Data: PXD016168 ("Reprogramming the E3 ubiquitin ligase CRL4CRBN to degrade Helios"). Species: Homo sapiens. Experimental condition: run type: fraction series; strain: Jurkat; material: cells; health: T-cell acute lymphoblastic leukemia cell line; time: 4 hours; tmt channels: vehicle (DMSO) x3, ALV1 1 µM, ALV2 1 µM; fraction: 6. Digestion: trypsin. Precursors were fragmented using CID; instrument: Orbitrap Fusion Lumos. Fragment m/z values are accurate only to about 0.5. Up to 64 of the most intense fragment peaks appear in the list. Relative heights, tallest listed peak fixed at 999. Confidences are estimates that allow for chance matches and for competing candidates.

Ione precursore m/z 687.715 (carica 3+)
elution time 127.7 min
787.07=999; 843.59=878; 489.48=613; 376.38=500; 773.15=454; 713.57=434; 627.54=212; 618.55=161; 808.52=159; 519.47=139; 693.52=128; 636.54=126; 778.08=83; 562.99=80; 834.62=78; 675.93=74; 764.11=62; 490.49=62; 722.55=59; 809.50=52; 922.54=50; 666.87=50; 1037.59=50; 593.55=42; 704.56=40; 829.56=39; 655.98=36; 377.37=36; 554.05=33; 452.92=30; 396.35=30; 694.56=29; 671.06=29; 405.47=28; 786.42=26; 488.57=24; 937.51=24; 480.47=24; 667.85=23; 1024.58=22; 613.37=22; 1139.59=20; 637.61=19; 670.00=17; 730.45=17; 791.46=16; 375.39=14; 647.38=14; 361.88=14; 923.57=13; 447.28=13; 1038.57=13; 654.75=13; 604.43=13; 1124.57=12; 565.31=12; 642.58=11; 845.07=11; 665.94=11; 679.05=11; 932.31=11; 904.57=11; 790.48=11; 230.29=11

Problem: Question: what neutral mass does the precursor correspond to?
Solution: 2060.123 Da, where the mass equals 3 times (m/z − 1.00728).

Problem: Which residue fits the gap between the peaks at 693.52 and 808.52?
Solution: The interval measures 115.00 and matches aspartate (D), residue mass 115.03.

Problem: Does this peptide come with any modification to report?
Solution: Reportable modification: yes; a TMT 6/10/11-plex tag on the N-terminus and a TMT 6/10/11-plex tag on K14.

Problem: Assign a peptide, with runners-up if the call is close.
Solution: (tmt)-HILESLDSEDGFIK(tmt) (confident, 99%)

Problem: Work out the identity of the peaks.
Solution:
y1 376.38
y1 M+1 377.37
b2 480.47
y2 489.48
y2 M+1 490.49
b7(2+) 519.47
b8-H2O(2+) 554.05
b8(2+) 562.99
b3 593.55
b9(2+) 627.54
y3 636.54
y3 M+1 637.61
b10-H2O(2+) 675.93
y4 693.52
b11(2+) 713.57
b4 722.55
b12-H2O(2+) 778.08
b12(2+) 787.07
y5 808.52
b13-H2O(2+) 834.62
b13(2+) 843.59
b6 922.54
b6 M+1 923.57
y6 937.51
y7 1024.58
b7 1037.59
b7 M+1 1038.57
y8 1139.59

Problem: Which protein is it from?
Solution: Serine/threonine-protein kinase ATR (ATR, Q13535), residues 830 to 843.

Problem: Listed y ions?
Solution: y1, y2, y3, y4, y5, y6, y7 and y8.